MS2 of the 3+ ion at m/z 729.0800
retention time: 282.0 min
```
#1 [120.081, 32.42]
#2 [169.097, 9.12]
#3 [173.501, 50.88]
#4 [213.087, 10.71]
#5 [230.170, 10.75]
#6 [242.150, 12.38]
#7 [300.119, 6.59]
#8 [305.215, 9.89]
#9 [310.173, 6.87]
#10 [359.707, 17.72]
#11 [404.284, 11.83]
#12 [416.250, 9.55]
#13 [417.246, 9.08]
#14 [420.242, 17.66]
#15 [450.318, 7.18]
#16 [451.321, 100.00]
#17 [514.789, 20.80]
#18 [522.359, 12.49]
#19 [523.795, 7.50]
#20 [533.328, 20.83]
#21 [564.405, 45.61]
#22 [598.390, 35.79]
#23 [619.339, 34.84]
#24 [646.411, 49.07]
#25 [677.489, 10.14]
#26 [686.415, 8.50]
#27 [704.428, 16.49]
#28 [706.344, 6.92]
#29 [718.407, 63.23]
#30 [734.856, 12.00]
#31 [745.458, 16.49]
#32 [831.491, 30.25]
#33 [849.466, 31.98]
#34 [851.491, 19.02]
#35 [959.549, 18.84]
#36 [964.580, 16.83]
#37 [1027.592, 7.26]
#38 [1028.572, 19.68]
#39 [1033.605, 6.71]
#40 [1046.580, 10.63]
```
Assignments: y1 +K[TMTpro] 451.32, y2 +A 522.36, y5 +PDD 849.47, b1 +[TMTpro]-V 404.28, b4 +VNS 704.43, b5 +F 851.49, b6 +L 964.58, b4-H2O 686.42, imm(F) 120.08, cleaved tag 305.22
Ranking: {"[TMTpro]-VVNSFLC[Carbamidomethyl]LVPDDAK[TMTpro]": "99%"}
Formula: C86[13C]14H163N19[15N]4O28S
Calculated monoisotopic mass: 2184.2110 Da
Error: +3.3 ppm
Matched intensity: 31%
Protein: FHF complex subunit HOOK interacting protein 2A (Fhip2a, Q8CDM8)
Species: Mus musculus
Neutral mass: 2184.218 Da
Probably mixed in: [TMTpro]-DAQVLQSFSETLLK[TMTpro]/3 at m/z 729.75, with y2 564.41, b3 619.34, y3 677.49, b4 718.41, b5 831.49, b6 959.55, b7 1046.58

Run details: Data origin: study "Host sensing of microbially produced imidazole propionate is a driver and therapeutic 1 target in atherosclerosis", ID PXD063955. The specimen is from Mus musculus. Proteolysis: trypsin. Acquisition details: instrument Orbitrap Fusion, fragmentation HCD.